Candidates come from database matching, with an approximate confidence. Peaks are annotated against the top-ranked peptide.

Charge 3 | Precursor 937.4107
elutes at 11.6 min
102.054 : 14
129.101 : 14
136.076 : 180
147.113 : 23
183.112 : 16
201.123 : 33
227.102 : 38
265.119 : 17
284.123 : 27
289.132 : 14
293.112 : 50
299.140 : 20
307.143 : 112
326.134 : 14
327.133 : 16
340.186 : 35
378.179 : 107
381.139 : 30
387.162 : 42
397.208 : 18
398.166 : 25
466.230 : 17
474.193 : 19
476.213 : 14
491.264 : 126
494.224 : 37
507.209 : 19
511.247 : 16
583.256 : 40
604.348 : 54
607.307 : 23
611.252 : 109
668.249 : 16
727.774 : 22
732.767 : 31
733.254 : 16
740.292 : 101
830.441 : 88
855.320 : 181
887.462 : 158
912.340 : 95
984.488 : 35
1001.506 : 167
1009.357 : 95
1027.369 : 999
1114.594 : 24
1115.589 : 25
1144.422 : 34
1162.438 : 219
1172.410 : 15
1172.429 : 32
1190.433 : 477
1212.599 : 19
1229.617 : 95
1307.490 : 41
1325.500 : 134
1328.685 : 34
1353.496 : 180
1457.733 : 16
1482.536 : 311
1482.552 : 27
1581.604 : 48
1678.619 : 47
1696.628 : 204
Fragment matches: 102.05 [immonium E], 129.10 [y1-H2O], 136.08 [immonium Y], 147.11 [y1], 227.10 [internal-PE], 265.12 [internal-YE-CO], 284.12 [internal-GPE], 289.13 [y2-H2O], 293.11 [internal-YE], 299.14 [internal-YY-CO], 307.14 [y2], 327.13 [internal-YY], 340.19 [internal-PEI], 378.18 [y3], 387.16 [b3], 397.21 [internal-GPEI], 398.17 [internal-NGPE], 474.19 [b4], 491.26 [y4], 507.21 [internal-YEVD], 583.26 [a5], 604.35 [y5], 611.25 [b5], 668.25 [b11-H2O 2+], 732.77 [b12-H2O 2+], 733.25 [b12-NH3 2+], 740.29 [b6], 830.44 [y7], 855.32 [b7], 887.46 [y8], 912.34 [b8], 984.49 [y9-NH3], 1001.51 [y9], 1009.36 [b9-H2O], 1027.37 [b9], 1114.59 [y10], 1115.59 [y10 isotope], 1162.44 [a10], 1172.43 [b10-H2O], 1190.43 [b10], 1212.60 [y11-NH3], 1229.62 [y11], 1325.50 [a11], 1328.69 [y12], 1353.50 [b11], 1457.73 [y13], 1482.54 [b12], 1581.60 [b13], 1678.62 [b14-H2O], 1696.63 [b14]
Ranked matches:
  DRDSHEDGDYYEVDINGPEILAC(cam)K, secure
PTMs: carbamidomethylation on C23
Formula: C118H176N32O46S
Share of listed intensity explained: 94%
Precursor neutral mass: 2809.210 Da

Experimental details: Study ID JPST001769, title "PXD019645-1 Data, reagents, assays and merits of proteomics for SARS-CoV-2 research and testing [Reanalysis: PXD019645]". Digested with trypsin. Measurements were performed with Orbitrap Fusion Lumos as the instrument.